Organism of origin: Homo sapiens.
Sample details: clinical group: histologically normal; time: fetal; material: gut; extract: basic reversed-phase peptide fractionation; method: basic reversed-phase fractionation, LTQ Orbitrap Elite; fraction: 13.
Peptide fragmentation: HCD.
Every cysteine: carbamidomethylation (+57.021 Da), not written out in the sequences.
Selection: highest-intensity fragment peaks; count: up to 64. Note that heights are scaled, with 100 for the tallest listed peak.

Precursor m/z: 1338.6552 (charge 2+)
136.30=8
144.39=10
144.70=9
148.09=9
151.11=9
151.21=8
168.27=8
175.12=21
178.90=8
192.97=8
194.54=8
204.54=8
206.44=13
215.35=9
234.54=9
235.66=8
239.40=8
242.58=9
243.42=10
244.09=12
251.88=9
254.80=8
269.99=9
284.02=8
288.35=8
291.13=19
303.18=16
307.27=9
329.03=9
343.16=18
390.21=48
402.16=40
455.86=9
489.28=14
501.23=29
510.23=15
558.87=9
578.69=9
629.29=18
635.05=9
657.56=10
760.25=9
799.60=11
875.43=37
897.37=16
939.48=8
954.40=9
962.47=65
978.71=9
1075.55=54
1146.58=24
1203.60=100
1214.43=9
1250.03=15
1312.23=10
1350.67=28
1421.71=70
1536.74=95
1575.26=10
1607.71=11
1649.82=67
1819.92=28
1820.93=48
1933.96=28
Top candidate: ASDQVQNNGLIDAFGALSSGNGAVSQR
Assignment confidence: almost certain, 99%
Modifications: none; Chemical formula: C110H178N36O42; Theoretical neutral mass: 2675.2899 Da; Cleavages seen: 18 of 26; Protein match: Calcium-activated chloride channel regulator 1 (CLCA1, A8K7I4); Organism: Homo sapiens; Residues whose order the peaks leave open: A1-Q4, G9-L10, S19-A23
Fragment matches: 175.12 y1, 244.09 int. DQ, 303.18 y2, 343.16 int. DQV, 390.21 y3, 402.16 b4, 489.28 y4, 501.23 b5, 629.29 b6, 875.43 y9, 897.37 b9-NH3, 962.47 y10, 1075.55 y11, 1146.58 y12, 1203.60 y13, 1350.67 y14, 1421.71 y15, 1536.74 y16, 1649.82 y17, 1819.92 y19, 1820.93 y19 13C, 1933.96 y20